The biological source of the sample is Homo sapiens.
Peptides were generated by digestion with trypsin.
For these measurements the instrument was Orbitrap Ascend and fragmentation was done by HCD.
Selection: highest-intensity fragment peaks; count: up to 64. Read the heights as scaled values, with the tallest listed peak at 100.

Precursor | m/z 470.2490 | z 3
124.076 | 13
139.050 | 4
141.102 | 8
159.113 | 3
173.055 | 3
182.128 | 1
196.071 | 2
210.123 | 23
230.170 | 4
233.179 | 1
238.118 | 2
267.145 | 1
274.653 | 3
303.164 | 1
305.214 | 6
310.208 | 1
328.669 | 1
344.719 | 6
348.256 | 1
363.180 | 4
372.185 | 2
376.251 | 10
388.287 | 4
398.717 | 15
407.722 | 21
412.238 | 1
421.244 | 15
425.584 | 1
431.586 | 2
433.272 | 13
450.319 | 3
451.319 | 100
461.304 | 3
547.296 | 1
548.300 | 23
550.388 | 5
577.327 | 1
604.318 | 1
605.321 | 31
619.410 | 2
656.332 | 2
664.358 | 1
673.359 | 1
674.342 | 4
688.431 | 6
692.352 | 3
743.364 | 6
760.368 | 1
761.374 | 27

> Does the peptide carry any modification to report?
Yes, it is modified: a TMTpro tag on the N-terminus, phosphorylation on S6 and a TMTpro tag on K8.

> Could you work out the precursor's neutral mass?
1407.725 Da, obtained as 3 × (m/z − 1.00728).

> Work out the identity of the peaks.
451.319: y1+ | 605.321: b4+ | 761.374: b6-H3PO4+ | 548.300: b3+ | 433.272: b2+ | 376.251: b1+ | 305.214: intact tag | 550.388: y2+ | 674.342: b5-H2O+ | 173.055: int. GD | 692.352: b5+ | 619.410: y3-H3PO4+ | 348.256: a1+ | 664.358: a5+ | 577.327: a4+ | 310.208: y3-H3PO4++

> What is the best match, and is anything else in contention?
1) [TMTpro]-AGDGSS[Phospho]VK[TMTpro] (firm)

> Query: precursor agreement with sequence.
A theoretical m/z of 470.2491 puts the error at -0.3 ppm.

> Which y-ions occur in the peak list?
y1 and y2.

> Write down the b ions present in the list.
b1, b2, b3, b4 and b5.

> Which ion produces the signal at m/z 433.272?
That peak, m/z 433.272, is b2+: the first 2 residues (AG), charge 1+.